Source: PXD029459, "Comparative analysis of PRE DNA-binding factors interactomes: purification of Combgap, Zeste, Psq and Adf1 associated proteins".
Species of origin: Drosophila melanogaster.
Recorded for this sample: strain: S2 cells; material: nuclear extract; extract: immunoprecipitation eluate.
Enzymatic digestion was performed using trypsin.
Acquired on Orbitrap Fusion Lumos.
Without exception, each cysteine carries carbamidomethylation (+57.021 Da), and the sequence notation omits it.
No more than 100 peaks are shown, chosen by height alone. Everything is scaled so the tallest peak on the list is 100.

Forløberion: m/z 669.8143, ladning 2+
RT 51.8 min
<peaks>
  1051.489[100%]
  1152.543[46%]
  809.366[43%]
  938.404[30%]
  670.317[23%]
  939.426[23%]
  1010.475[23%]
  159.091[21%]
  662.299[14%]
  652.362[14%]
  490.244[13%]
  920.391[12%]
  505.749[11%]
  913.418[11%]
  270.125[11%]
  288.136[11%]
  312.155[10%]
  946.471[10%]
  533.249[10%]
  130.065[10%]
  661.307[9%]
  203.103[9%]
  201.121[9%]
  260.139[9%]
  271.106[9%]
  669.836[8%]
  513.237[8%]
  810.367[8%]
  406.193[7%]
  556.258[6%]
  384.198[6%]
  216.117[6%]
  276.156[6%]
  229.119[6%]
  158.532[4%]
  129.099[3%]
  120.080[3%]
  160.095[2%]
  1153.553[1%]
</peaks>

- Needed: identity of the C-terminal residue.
  Lysine [K].

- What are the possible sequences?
  WTLEFEEQEK (prob. 0.99)

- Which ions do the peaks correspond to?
  276.16 y2, 533.25 y4, 662.30 y5, 809.37 y6, 938.40 y7, 1051.49 y8, 1152.54 y9, 288.14 b2, 920.39 y7-H2O, 270.13 b2-H2O, 260.14 a2, 661.31 precursor-NH3^2, 120.08 imm F, 159.09 imm W, 160.10 imm W M+1, 810.37 y6 M+1, 1153.55 y9 M+1